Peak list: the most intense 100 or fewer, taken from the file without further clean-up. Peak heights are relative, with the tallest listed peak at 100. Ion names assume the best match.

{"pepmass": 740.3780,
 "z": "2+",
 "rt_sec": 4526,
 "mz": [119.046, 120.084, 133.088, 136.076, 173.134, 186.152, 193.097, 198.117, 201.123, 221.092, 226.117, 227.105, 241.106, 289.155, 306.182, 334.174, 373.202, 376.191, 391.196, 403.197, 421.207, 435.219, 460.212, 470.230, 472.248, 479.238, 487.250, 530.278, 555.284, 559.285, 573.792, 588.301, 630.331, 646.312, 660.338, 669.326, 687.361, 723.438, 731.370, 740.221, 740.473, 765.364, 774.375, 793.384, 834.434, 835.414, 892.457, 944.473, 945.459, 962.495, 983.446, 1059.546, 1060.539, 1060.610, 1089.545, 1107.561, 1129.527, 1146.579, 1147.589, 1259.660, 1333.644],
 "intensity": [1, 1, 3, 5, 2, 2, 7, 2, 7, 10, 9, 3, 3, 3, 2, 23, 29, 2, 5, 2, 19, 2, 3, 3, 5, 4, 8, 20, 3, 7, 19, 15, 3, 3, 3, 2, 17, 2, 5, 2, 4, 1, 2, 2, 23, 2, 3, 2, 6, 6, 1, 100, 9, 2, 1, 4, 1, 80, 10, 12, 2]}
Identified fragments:
mz,ion
373.20,y(3) +PEK
487.25,y(4) +N
588.30,y(5) +T
687.36,y(6) +V
834.43,y(7) +F
962.50,y(8) +Q
1059.55,y(9) +P
530.28,y(9)^2
1146.58,y(10) +S
573.79,y(10)^2
1259.66,y(11) +I
630.33,y(11)^2
221.09,b(2) +GY
334.17,b(3) +I
421.21,b(4) +S
646.31,b(6) +PQ
793.38,b(7) +F
892.46,b(8) +V
1107.56,b(10) +TN
1333.64,b(12) +PE
470.23,y(4)-NH3
944.47,y(8)-H2O
945.46,y(8)-NH3
403.20,b(4)-H2O
1089.55,b(10)-H2O
193.10,a(2)
306.18,a(3)
731.37,parent-H2O^2
201.12,int. IS
226.12,int. PQ
136.08,Imm-Y
1147.59,y(10) isotope
Top candidate: GYISPQFVTNPEK 0.99
Molecular formula: C68H102N16O21 | Calculated monoisotopic mass: 1478.7405 Da | Precursor mass error: +0.6 ppm | Share of listed intensity explained: 85% | Bonds covered: 10 of 12 | Measured neutral mass: 1478.741 Da | Stretches of unproven order: G1-Y2, P11-E12

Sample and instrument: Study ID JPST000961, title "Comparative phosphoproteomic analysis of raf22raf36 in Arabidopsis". Organism of origin: Arabidopsis thaliana. Digestion was done with trypsin. The measurements were made on TripleTOF 5600.